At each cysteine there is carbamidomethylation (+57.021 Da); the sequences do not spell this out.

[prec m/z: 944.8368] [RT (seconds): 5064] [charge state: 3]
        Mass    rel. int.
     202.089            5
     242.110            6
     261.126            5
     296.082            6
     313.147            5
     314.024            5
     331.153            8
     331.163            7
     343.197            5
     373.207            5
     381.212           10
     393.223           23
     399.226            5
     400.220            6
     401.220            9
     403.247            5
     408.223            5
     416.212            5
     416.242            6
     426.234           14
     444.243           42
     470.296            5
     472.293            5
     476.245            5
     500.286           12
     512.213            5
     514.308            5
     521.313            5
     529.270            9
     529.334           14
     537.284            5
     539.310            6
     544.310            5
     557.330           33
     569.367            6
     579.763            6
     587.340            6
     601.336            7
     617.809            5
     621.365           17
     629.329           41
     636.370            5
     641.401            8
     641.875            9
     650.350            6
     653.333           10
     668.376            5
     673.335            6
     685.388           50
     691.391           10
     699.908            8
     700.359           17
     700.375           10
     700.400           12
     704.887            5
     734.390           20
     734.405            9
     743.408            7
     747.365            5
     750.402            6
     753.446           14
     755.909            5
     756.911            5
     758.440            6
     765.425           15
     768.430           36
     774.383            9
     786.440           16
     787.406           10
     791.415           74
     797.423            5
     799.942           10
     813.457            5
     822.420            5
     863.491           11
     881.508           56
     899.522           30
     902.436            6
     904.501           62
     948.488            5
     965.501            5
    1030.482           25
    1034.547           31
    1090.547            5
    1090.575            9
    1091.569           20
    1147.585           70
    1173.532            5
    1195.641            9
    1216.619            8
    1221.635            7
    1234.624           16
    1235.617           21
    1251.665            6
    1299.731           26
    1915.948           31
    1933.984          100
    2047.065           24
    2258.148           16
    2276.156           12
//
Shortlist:
- STAALLQTIPGFVVEASGGEIGNNLFAR	secure, 99%
Mods: none; Elemental formula: C126H202N34O40; Theoretical neutral mass: 2831.4818 Da; Mass error: +2.4 ppm; Intensity explained: 66%; Backbone bonds with an ion: 15 of 27; Neutral mass: 2831.489 Da; Specificity: one end was not made by the enzyme
Fragment assignments:
b3-H2O: 242.11
b4-H2O: 313.15
b4: 331.16
internal LQT: 343.20
y3: 393.22
internal VVEA: 399.23
internal PGFV: 401.22
b5-H2O: 426.23
b5: 444.24
internal PGFVV: 500.29
a6: 529.33
b6-H2O: 539.31
b6: 557.33
y12^2: 617.81
internal PGFVVE: 629.33
y13^2: 653.33
b7: 685.39
y6: 734.39
a8: 758.44
b8-H2O: 768.43
y7-NH3: 774.38
b8: 786.44
y7: 791.42
b9-H2O: 881.51
b9: 899.52
y8: 904.50
y10: 1090.58
y11: 1147.59
y12-H2O: 1216.62
y12: 1234.62
y12 isotope: 1235.62
y24^2: 1251.67
b13: 1299.73
y19-H2O: 1915.95
y19: 1933.98
y20: 2047.07
y22-H2O: 2258.15
y22: 2276.16

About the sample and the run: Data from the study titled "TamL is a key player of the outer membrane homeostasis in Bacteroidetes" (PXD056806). This sample is of Flavobacterium johnsoniae origin. Peptides were produced with trypsin as the protease. The experiment used timsTOF Pro as its mass spectrometer.